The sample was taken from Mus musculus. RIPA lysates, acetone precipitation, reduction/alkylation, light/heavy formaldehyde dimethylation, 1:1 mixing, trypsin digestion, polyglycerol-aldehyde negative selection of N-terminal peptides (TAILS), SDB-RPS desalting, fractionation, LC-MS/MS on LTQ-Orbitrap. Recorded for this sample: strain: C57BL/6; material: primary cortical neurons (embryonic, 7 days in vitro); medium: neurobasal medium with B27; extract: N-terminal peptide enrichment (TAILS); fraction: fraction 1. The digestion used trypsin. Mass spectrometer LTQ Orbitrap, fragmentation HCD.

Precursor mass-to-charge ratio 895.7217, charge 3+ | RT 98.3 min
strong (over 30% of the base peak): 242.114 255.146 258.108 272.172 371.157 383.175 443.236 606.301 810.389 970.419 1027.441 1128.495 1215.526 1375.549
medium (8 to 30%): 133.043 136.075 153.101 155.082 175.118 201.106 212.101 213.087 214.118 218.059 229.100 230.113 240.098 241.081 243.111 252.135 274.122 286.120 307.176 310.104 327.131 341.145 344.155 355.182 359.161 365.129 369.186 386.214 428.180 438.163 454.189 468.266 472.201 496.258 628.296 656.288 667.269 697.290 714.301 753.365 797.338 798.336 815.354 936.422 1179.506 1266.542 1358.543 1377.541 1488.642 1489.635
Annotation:
1027.441: y9
242.114: b2
272.172: y2
810.389: y7
1215.526: y11
1375.549: y12
443.236: y4
606.301: y5
371.157: b3
258.108: internal QE
1128.495: y10
970.419: y8
255.146: y2-NH3
383.175: internal PGPM
496.258: internal PGPML
252.135: internal PGP
155.082: internal PG
753.365: y6
1489.635: y13 isotope
175.118: y1
1488.642: y13
229.100: internal PM
133.043: imm(C(cam))
344.155: internal TNQ
798.336: b7-NH3
472.201: b4
454.189: b4-H2O
201.106: internal PM-CO
243.111: internal NQ
369.186: y3-NH3
1179.506: b11-H2O
386.214: y3
286.120: internal GPM
815.354: b7
1358.543: y12-NH3
656.288: internal PGPMLC[Carbamidomethyl]
230.113: internal QT
697.290: b6-NH3
240.098: internal QE-H2O
218.059: internal GC[Carbamidomethyl]
136.075: imm(Y)
797.338: b7-H2O
274.122: internal LC[Carbamidomethyl]
214.118: a2
212.101: internal NP
714.301: b6
365.129: internal C[Carbamidomethyl]GF
Sequences that fit:
#1 [Acetyl]-AQETNQTPGPMLC[Carbamidomethyl]STGC[Carbamidomethyl]GFYGNPR 99%
Error: +0.6 ppm | Cleavages seen: 18 of 23 | From protein: AN1-type zinc finger protein 5 (Zfand5, O88878) | Species: Mus musculus